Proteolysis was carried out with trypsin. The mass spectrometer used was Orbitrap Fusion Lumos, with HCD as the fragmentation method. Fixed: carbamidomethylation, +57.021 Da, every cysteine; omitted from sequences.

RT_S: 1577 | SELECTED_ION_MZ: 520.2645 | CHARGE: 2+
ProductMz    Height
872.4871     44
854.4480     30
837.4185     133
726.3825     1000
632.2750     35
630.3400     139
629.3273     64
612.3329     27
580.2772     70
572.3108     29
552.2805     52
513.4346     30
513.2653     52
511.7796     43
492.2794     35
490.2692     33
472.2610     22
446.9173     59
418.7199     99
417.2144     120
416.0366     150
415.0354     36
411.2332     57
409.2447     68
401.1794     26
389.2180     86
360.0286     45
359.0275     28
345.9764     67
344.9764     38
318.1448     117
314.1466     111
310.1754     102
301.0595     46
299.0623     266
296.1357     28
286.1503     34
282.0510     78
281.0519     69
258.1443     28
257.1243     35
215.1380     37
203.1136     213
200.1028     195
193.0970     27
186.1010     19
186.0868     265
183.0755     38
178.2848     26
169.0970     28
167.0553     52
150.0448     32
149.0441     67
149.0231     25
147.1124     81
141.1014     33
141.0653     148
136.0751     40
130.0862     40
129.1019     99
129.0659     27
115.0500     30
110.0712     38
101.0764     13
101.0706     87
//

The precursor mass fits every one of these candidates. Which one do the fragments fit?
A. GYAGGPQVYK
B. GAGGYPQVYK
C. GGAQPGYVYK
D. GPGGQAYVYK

C
The matched b and y ions number 3 for A, 6 for B, 10 for C and 4 for D.

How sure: confident, 99%
Interpreted peaks: imm. Q 101.0706, b2 115.0500, y1-H2O 129.1019, y1-NH3 130.0862, imm. Y 136.0751, y1 147.1124, b3 186.0868, int. GAQ 257.1243, a4 286.1503, b4-H2O 296.1357, y2 310.1754, b4 314.1466, int. PGY 318.1448, y3 409.2447, int. PGYV 417.2144, y4 572.3108, int. PGYVY 580.2772, y5 629.3273, y6 726.3825, y7-NH3 837.4185, y7 854.4480